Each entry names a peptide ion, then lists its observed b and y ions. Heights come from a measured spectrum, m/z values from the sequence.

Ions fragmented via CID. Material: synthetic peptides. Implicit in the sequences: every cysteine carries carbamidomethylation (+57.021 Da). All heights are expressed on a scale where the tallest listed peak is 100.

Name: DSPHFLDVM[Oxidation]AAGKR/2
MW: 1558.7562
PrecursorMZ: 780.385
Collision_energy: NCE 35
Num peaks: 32
300.119 1 b3
303.214 1 y2
360.235 2 y3
406.682 1 b7^2+
431.272 2 y4
432.224 1 y8^2+
437.178 6 b4
502.310 4 y5
529.734 1 b9^2+
562.300 1 y10^2+
565.253 1 b10^2+
584.246 10 b5
629.282 1 b12^2+
630.830 22 y11^2+
649.345 5 y6
679.356 43 y12^2+
693.330 1 b13^2+
697.330 8 b6
722.872 42 y13^2+
748.413 100 y7
812.357 13 b7
863.440 13 y8
911.426 3 b8
976.524 19 y9
1058.461 2 b9
1123.593 14 y10
1129.498 1 b10
1200.535 2 b11
1257.557 1 b12
1260.652 3 y11
1357.704 1 y12
1385.652 3 b13

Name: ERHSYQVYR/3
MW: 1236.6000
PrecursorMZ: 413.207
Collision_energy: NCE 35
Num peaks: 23
175.119 12 y1
212.109 7 b3^2+
219.129 3 y3^2+
255.625 10 b4^2+
283.158 8 y4^2+
286.151 6 b2
337.156 41 b5^2+
338.182 50 y2
364.690 15 y5^2+
423.210 21 b3
437.251 83 y3
450.720 15 b7^2+
476.735 4 y7^2+
510.242 20 b4
532.251 3 b8^2+
565.309 100 y4
673.305 12 b5
728.373 7 y5
801.364 2 b6
815.405 2 y6
900.432 1 b7
952.464 1 y7
1063.496 1 b8

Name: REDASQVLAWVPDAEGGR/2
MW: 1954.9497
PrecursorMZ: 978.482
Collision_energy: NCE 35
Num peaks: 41
286.151 2 b2
289.162 10 y3
401.178 27 b3
418.204 2 y4
472.215 4 b4
485.751 1 b9^2+
489.242 87 y5
529.257 1 y10^2+
559.247 2 b5
604.269 3 y6
628.325 1 b11^2+
676.852 1 b12^2+
687.306 4 b6
699.362 1 y13^2+
701.321 22 y7
734.365 2 b13^2+
778.397 1 y15^2+
786.374 7 b7
800.390 12 y8
862.916 1 b16^2+
891.426 1 b17^2+
899.458 11 b8
900.432 3 y17^2+
970.495 60 b9
986.469 4 y9
1057.506 11 y10
1156.575 18 b10
1170.590 13 y11
1255.643 36 b11
1269.659 7 y12
1352.696 3 b12
1397.717 1 y13
1467.723 100 b13
1484.749 4 y14
1538.760 4 b14
1555.786 37 y15
1667.802 19 b15
1670.813 6 y16
1724.824 1 b16
1781.845 3 b17
1799.856 5 y17

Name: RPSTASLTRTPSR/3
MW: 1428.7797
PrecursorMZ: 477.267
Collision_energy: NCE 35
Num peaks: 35
171.100 2 b3^2+
175.119 13 y1
180.106 1 y3^2+
221.624 1 b4^2+
230.629 1 y4^2+
254.161 2 b2
257.143 1 b5^2+
262.151 4 y2
300.659 5 b6^2+
308.680 3 y5^2+
341.193 4 b3
357.201 1 b7^2+
359.204 14 y3
407.725 8 b8^2+
442.241 14 b4
459.262 25 y8^2+
460.251 26 y4
485.775 10 b9^2+
494.780 5 y9^2+
513.278 8 b5
536.299 9 b10^2+
545.304 4 y10^2+
588.820 12 y11^2+
600.310 17 b6
616.353 33 y5
628.341 42 b12^2+
637.347 100 y12^2+
713.394 7 b7
717.400 1 y6
814.442 4 b8
830.484 1 y7
917.516 1 y8
1071.591 1 b10
1176.633 1 y11
1273.686 1 y12

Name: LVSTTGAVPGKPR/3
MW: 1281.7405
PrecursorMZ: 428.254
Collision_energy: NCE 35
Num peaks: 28
175.119 1 y1
213.160 10 b2
229.148 1 y4^2+
272.172 1 y2
277.674 3 y5^2+
300.192 1 b3
327.208 1 y6^2+
362.727 1 y7^2+
391.238 2 y8^2+
400.267 1 y3
401.239 1 b4
441.761 2 y9^2+
457.288 1 y4
492.285 3 y10^2+
502.287 1 b5
506.295 1 b11^2+
535.801 100 y11^2+
554.341 2 y5
559.309 1 b6
585.336 3 y12^2+
630.346 1 b7
653.409 1 y6
724.446 1 y7
729.414 1 b8
781.468 1 y8
882.516 1 y9
883.488 1 b10
983.563 1 y10

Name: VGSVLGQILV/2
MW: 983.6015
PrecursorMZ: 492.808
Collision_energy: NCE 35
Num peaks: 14
157.097 2 b2
231.170 25 y2
244.129 2 b3
343.198 19 b4
344.254 30 y3
456.282 62 b5
472.313 11 y4
513.303 3 b6
529.334 59 y5
641.362 43 b7
642.419 35 y6
741.487 6 y7
754.446 63 b8
867.530 100 b9

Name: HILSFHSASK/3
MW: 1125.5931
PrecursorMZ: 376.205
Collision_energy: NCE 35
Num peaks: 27
126.079 1 b2^2+
147.113 11 y1
153.095 1 y3^2+
226.137 5 b4^2+
234.145 11 y2
251.150 52 b2
265.140 44 y5^2+
305.182 14 y3
338.674 15 y6^2+
364.234 81 b3
368.200 60 b6^2+
382.190 7 y7^2+
392.214 93 y4
411.716 35 b7^2+
438.732 100 y8^2+
447.235 18 b8^2+
451.266 25 b4
490.751 51 b9^2+
495.274 31 y9^2+
529.273 21 y5
598.335 36 b5
676.341 8 y6
735.394 3 b6
763.373 15 y7
822.426 1 b7
876.457 1 y8
893.463 1 b8

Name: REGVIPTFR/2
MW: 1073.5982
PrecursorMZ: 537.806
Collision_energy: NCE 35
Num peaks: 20
175.119 29 y1
278.166 1 b5^2+
286.151 10 b2
317.190 1 y5^2+
322.187 8 y2
343.172 2 b3
377.216 1 b7^2+
395.235 1 y7^2+
423.235 5 y3
442.241 15 b4
450.751 2 b8^2+
520.288 66 y4
555.325 100 b5
633.372 15 y5
652.378 3 b6
732.440 6 y6
753.425 35 b7
789.462 58 y7
900.494 71 b8
918.504 54 y8